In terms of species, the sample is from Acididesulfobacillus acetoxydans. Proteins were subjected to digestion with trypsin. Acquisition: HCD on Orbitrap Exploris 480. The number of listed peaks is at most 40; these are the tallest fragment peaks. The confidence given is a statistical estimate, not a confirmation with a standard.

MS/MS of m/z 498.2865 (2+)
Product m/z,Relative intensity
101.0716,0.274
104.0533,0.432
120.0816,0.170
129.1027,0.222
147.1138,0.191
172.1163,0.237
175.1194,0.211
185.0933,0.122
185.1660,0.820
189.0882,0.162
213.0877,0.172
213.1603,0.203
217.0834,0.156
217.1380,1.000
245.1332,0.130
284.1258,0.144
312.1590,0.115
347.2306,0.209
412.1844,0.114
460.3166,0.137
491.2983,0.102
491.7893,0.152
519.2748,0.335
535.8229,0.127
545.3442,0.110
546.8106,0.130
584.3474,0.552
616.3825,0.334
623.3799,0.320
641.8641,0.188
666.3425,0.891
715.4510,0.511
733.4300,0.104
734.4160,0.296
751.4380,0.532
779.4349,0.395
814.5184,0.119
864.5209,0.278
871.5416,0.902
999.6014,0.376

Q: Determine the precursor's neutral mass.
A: 994.558 Da, which is the difference m/z − 1.00728 multiplied by 2.

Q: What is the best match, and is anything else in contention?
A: MLQYLSIK 99%

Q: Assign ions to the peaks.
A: 101.0716 (imm. Q); 104.0533 (imm. M); 129.1027 (y1-H2O); 147.1138 (y1); 217.1380 (a2); 245.1332 (b2); 347.2306 (y3); 460.3166 (y4); 623.3799 (y5); 733.4300 (y6-H2O); 734.4160 (y6-NH3); 751.4380 (y6); 864.5209 (y7)
Looks chimeric with: LVDPAQGVVAELKR (3+), giving 175.1194 (y1); 213.1603 (b2); 545.3442 (y4); 616.3825 (y5); 715.4510 (y6); 814.5184 (y7); 871.5416 (y8); 999.6014 (y9)